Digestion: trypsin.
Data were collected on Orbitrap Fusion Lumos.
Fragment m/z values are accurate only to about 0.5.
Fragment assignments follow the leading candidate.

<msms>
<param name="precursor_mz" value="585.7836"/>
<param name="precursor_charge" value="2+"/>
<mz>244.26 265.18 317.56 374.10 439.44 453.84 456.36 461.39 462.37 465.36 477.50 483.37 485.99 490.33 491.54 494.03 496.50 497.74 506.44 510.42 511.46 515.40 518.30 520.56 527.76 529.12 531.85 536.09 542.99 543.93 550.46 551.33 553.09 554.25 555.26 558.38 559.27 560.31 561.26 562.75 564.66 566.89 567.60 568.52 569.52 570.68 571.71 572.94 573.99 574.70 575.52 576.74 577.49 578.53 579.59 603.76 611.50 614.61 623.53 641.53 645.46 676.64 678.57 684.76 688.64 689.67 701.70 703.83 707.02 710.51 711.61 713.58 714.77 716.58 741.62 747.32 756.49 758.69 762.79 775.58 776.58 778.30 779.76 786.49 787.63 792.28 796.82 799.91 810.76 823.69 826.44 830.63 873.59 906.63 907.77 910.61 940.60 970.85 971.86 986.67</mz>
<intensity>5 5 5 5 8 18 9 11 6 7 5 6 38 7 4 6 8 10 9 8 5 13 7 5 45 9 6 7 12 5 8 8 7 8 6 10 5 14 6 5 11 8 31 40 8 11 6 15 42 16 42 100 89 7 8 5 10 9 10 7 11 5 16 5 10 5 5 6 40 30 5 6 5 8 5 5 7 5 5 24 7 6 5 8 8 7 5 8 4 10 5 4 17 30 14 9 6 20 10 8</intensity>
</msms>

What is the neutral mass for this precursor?
By the relation M = (m/z − 1.00728) × 2, M is 1169.553 Da.

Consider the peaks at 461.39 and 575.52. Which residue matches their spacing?
Spacing 114.13 -> asparagine (N), residue mass 114.04.

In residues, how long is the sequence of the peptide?
Residue count: 10.

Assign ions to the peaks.
265.18 = b2; 453.84 = y8²⁺; 461.39 = y4; 465.36 = b4-H2O; 483.37 = b4; 558.38 = y5-NH3; 575.52 = y5; 576.74 = parent-H2O²⁺; 688.64 = y6; 689.67 = y6+i; 710.51 = b6; 711.61 = b6+i; 775.58 = y7; 776.58 = y7+i; 906.63 = y8; 907.77 = y8+i

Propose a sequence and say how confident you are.
YTMSINSQAR, 99%

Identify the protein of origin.
Lipoxygenase (SELMODRAFT_446635, D8ST62), residues 538 to 547; it is shared, with other genes numbering 1.